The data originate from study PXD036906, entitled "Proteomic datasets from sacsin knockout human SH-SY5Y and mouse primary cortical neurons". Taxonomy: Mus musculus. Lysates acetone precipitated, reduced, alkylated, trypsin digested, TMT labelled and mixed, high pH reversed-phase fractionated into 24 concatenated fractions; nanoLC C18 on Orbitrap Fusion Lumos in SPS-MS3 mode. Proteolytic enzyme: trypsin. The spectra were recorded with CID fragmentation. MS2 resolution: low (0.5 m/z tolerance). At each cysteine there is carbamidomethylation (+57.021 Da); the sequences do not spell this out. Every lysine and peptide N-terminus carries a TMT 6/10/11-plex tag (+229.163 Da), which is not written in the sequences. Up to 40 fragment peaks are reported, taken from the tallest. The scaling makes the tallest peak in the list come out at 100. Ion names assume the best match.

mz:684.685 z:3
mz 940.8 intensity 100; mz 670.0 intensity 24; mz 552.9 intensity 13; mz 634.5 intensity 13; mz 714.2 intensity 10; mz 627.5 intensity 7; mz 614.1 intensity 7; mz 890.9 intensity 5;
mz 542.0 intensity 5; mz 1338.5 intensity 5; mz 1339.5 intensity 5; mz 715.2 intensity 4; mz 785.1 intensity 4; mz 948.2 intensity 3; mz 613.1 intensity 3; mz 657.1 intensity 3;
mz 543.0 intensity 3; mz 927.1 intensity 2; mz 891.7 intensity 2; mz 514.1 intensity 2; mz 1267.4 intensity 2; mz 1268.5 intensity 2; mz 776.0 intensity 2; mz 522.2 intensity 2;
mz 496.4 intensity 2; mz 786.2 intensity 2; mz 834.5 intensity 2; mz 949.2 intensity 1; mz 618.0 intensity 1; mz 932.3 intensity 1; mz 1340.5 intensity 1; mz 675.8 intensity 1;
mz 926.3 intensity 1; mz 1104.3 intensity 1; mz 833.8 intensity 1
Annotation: b8 2+ = 552.9, b9 2+ = 634.5, b10 2+ = 670.0, y8 or b5 = 714.2, y9 = 785.1, y9 isotope = 786.2, b15 2+ = 890.9, b16 2+ = 940.8, y10 = 948.2, y10 isotope = 949.2, b9 = 1267.4, b9 isotope = 1268.5
Likeliest peptide: SGLNIYNLYAPCAGGVPG
Certainty: 60%